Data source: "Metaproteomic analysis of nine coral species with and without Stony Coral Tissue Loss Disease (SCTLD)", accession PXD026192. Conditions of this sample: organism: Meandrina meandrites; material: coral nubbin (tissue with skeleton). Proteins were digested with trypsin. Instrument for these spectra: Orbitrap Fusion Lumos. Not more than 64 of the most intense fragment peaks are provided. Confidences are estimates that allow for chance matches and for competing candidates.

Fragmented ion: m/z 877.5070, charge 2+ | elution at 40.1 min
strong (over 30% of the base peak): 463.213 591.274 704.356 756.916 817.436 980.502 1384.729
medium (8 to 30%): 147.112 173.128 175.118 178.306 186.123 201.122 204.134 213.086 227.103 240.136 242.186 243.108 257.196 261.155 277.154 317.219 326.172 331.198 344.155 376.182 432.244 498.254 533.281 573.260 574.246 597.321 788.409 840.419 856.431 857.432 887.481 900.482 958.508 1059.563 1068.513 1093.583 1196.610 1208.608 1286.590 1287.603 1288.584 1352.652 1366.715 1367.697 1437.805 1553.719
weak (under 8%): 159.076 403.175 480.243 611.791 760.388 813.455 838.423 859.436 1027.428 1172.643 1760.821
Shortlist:
* IKKPDLTAVNELDLGK (99%)
Mods: none | Formula: C78H136N20O25 | Precursor mass error: +0.5 ppm | Matched intensity: 34% | Backbone bonds with an ion: 11 of 15 | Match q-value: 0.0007 | Observed mass: 1752.999 Da
Matched peaks: 147.112: y1; 204.134: y2; 317.219: y3; 432.244: y4; 788.409: y7; 887.481: y8; 958.508: y9; 1059.563: y10; 1172.643: y11; 1384.729: y13; 756.916: y14 2+; 242.186: b2; 1437.805: b13; 186.123: y2-H2O; 1366.715: y13-H2O; 1367.697: y13-NH3; 326.172: int. PDL; 498.254: int. PDLTA; 597.321: int. PDLTAV